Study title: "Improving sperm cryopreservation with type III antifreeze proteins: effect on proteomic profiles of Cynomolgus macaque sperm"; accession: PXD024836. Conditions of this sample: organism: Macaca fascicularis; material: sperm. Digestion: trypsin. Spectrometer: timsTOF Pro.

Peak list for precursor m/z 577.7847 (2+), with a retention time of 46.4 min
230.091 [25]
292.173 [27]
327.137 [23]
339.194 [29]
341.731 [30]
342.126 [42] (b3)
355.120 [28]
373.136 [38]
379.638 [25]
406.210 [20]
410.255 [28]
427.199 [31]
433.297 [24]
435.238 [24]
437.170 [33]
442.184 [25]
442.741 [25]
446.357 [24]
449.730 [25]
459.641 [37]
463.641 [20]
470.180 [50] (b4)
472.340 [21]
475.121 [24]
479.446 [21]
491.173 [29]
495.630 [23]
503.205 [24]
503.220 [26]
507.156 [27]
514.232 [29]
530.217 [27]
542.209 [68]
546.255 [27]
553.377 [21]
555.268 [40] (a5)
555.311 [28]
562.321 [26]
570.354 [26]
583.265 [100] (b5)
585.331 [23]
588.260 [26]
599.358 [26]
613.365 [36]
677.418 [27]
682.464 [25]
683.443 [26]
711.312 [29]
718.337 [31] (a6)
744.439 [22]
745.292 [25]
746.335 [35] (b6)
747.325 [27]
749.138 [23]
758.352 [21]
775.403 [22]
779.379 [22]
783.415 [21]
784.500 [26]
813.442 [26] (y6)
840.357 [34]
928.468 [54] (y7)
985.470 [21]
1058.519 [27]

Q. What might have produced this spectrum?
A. PEDQLYYVK
Estimated confidence: 98%

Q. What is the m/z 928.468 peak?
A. m/z: 928.468 | Ion: y7 | Description: the last 7 residues (DQLYYVK), charge 1+